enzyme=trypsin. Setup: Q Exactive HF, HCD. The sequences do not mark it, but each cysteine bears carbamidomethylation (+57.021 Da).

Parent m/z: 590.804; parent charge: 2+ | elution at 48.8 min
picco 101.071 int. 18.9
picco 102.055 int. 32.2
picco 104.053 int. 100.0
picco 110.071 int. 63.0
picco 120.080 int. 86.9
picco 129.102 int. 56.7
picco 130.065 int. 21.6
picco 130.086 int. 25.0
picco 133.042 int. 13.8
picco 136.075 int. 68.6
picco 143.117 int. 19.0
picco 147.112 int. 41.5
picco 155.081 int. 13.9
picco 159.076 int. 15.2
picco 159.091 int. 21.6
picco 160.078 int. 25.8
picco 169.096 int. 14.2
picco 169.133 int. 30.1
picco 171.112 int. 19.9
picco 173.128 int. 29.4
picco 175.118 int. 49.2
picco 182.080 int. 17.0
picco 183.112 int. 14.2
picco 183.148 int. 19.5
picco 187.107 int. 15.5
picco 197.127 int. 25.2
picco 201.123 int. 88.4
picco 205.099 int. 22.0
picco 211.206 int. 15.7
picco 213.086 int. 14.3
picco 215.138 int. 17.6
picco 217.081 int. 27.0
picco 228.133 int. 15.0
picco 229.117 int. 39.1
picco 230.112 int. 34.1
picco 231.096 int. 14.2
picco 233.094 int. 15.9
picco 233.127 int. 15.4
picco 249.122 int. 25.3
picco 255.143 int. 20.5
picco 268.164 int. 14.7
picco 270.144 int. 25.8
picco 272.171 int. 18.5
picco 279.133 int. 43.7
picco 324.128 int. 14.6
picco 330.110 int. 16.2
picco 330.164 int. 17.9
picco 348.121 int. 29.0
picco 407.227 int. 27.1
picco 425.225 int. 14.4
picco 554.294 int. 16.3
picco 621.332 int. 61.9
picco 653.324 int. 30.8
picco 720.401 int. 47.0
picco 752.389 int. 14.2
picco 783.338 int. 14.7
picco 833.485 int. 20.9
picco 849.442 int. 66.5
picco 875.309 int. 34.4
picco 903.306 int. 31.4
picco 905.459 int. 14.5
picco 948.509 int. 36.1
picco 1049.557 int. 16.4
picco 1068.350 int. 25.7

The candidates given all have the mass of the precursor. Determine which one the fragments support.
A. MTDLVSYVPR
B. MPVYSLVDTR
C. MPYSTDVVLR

A - MTDLVSYVPR. Series b and y, matched ions: 9 for A, 3 for B and 2 for C.

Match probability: 0.99
Annotated peaks: 104.053 (immonium M) | 136.075 (immonium Y) | 621.332 (y5) | 175.118 (y1) | 720.401 (y6) | 948.509 (y8) | 348.121 (b3) | 205.099 (a2) | 833.485 (y7) | 255.143 (y2-NH3) | 272.171 (y2) | 330.164 (TDL internal) | 1049.557 (y9) | 330.110 (b3-H2O) | 233.094 (b2)